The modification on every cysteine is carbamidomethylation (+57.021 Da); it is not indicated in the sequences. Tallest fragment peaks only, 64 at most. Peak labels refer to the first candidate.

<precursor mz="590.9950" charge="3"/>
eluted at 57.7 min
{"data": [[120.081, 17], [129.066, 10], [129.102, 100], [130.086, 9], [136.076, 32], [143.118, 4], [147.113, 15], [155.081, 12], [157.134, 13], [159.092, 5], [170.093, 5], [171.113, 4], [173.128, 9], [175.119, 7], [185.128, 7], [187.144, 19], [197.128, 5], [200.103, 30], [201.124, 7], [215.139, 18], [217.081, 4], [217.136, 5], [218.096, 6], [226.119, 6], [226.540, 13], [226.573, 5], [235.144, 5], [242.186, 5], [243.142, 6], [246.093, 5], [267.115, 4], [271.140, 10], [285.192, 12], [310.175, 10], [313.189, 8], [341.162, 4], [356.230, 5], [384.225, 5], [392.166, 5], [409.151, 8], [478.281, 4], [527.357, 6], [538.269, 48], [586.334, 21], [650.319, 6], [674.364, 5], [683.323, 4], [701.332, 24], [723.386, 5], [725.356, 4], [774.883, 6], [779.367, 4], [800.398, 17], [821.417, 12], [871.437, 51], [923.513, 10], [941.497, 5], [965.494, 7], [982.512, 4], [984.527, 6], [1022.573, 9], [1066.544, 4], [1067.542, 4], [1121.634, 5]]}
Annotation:
147.113  y1 +K
586.334  y5
723.386  y6 +H
923.513  y8 +SI
1022.573  y9 +V
1121.634  y10 +V
242.186  b2 +LK
356.230  b3 +N
129.102  y1-H2O
130.086  y1-NH3
136.076  imm Y
159.092  imm W
Best match: LKNMYVVSIHPGWVK, 99%
Mods: none
Molecular formula: C84H131N21O19S
Bonds covered: 8 of 14
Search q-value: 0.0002
Protein match: Short-chain dehydrogenase (Ferpe_1478, H9UDF4)
Species: Fervidobacterium pennivorans
Residues the ladder does not order: L1-K2, M4-Y5, S8-I9, P11-V14

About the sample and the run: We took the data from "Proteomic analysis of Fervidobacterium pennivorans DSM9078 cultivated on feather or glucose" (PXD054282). The biological source of the sample is Fervidobacterium pennivorans DSM 9078. Experimental condition: strain: DSM 9078; genome: CP003260. Enzyme: trypsin. Spectra were acquired on Orbitrap Exploris 480.